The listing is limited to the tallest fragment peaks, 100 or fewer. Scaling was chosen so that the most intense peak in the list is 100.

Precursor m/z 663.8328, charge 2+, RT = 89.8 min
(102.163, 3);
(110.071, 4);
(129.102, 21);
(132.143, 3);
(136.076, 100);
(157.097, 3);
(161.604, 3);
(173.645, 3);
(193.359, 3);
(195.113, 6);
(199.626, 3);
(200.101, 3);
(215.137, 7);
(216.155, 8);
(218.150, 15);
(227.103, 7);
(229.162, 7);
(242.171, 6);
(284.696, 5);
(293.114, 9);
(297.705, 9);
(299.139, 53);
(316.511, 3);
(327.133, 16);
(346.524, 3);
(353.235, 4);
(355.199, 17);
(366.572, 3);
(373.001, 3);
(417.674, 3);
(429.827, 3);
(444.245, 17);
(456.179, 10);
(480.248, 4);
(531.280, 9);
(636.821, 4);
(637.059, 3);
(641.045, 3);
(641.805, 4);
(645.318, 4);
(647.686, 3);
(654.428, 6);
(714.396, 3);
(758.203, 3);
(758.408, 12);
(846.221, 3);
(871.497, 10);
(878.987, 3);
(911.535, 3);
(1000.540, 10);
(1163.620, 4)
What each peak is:
y2 +KA	218.150
y4 +PE	444.245
y5 +S	531.280
y6 +N	645.318
y7 +L	758.408
y8 +I	871.497
y9 +E	1000.540
b2 +YY	327.133
b3 +E	456.179
a2	299.139
int(PE)	227.103
int(YE)	293.114
int(PEK)	355.199
Imm-Y	136.076
Putative peptide: YYEILNSPEKA (confidence 0.99)
Modifications: none
Elemental formula: C61H91N13O20
Calculated mass: 1325.6503 Da
Precursor error: +0.5 ppm
Explained intensity: 63%
Backbone bonds with an ion: 7 of 10
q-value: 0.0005
Measured neutral mass: 1325.651 Da
Order not shown by the fragments: P8-E9, K10-A11

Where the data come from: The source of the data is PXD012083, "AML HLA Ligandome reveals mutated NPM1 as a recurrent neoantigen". The material is from Homo sapiens. Cell lysis, HLA class I capture with W6/32 or HLA-DR capture with L243 on Protein A Sepharose, acetic acid elution, MWCO filtration, C18 StageTip desalting; nanoLC-MS/MS on in-house C18 columns, Orbitrap Elite (patients) or Fusion Lumos (cell lines). Sample conditions: material: peripheral blood mononuclear cells; clinical group: acute myeloid leukemia; extract: HLA-bound peptides (immunoprecipitation). Undigested sample; no protease applied. Fragmentation: HCD.